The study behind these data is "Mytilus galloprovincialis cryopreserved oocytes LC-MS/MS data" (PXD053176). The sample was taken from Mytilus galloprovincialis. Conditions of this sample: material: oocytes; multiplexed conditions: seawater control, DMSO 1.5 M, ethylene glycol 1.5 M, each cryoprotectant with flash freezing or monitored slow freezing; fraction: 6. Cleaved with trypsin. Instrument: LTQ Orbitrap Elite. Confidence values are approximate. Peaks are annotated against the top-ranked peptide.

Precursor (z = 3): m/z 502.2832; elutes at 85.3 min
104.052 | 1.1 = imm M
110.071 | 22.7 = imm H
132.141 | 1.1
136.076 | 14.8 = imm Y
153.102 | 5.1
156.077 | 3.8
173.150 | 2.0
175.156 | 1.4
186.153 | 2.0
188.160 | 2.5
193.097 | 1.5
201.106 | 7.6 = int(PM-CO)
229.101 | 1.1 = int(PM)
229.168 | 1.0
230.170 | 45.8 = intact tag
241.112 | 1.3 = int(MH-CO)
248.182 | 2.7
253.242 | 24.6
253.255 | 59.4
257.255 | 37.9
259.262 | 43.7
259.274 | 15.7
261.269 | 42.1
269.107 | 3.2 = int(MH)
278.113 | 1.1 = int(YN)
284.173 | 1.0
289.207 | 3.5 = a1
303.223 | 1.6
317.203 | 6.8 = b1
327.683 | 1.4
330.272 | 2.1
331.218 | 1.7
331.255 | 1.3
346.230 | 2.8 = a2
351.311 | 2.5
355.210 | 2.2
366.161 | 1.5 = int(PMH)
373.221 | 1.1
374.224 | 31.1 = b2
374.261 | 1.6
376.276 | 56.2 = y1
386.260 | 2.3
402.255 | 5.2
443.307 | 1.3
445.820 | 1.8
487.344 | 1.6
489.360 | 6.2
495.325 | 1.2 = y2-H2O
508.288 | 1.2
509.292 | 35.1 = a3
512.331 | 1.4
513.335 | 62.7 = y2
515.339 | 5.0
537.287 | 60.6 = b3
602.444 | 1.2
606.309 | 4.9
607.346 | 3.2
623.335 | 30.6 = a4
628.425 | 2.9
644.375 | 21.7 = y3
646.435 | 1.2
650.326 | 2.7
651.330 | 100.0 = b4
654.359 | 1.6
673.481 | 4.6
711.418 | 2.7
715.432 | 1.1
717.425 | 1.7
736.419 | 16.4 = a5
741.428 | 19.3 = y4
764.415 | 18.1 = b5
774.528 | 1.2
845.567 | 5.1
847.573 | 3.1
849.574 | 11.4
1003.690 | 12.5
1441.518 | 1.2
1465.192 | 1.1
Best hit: (tmt)-SGYNLPMHK(tmt) (confidence 99%)
Mods: a TMT 6/10/11-plex tag on the N-terminus and a TMT 6/10/11-plex tag on K9; Mass error: +0.3 ppm; Explained intensity: 62%; Cleavages seen: 8 of 8; Species: Mytilus galloprovincialis; Observed mass: 1503.828 Da; Order not fixed by the main ion series: none